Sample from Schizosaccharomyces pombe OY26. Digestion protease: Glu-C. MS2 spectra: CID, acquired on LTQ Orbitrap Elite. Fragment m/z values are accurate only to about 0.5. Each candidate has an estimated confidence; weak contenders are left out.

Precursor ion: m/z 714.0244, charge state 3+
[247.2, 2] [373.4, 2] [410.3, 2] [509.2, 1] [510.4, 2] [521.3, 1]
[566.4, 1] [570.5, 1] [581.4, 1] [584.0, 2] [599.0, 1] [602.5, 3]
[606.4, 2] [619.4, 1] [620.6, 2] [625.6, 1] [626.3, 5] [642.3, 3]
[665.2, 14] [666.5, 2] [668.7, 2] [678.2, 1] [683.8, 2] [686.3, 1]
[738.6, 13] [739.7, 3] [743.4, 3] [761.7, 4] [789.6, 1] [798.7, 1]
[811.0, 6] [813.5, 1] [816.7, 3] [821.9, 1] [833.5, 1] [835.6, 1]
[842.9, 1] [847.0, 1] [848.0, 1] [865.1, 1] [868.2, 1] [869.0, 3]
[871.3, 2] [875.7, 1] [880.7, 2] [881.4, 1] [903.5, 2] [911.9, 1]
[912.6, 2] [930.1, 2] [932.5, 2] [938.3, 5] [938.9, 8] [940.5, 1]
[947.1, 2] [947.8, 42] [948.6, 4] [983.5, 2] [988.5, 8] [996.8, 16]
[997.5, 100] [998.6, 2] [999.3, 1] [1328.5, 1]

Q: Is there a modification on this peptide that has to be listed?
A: Modifications to report: none.

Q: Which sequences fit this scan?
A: FDFVGVPAPFTKSQVDSAVE
Confidence: 99%

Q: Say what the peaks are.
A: y14²⁺ 738.6, y16²⁺ 816.7, b3 410.3, b6 665.2, b14²⁺ 761.7, b15²⁺ 811.0, b18²⁺ 947.8, b18-H2O²⁺ 938.3, y19²⁺ or b19²⁺ 996.8

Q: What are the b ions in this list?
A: b3, b6, b14, b15 and b18.

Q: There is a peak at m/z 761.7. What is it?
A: Identity of m/z 761.7: b14²⁺ - the first 14 residues (FDFVGVPAPFTKSQ), charge 2+.